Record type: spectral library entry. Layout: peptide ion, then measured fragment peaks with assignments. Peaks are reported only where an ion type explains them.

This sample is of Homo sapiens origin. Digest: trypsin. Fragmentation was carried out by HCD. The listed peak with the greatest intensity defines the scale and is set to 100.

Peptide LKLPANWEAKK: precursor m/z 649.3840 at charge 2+
#1 129.102 ... 67 "y1-H2O"
#2 147.112 ... 6 "y1"
#3 224.175 ... 2 "b2-H2O"
#4 225.159 ... 2 "b2-NH3"
#5 242.186 ... 40 "b2"
#6 283.141 ... 2 "int PAN"
#7 337.259 ... 13 "b3-H2O"
#8 346.243 ... 3 "y3"
#9 355.269 ... 37 "b3"
#10 457.275 ... 2 "y4-H2O"
#11 472.251 ... 15 "y8^2"
#12 475.289 ... 2 "y4"
#13 528.793 ... 10 "y9^2"
#14 592.846 ... 6 "y10^2"
#15 598.258 ... 5 "int PANWE"
#16 669.297 ... 7 "int PANWEA"
#17 775.400 ... 2 "y6"
#18 846.442 ... 5 "y7"
#19 943.498 ... 100 "y8"
#20 1056.583 ... 36 "y9"
Certainty: 0.99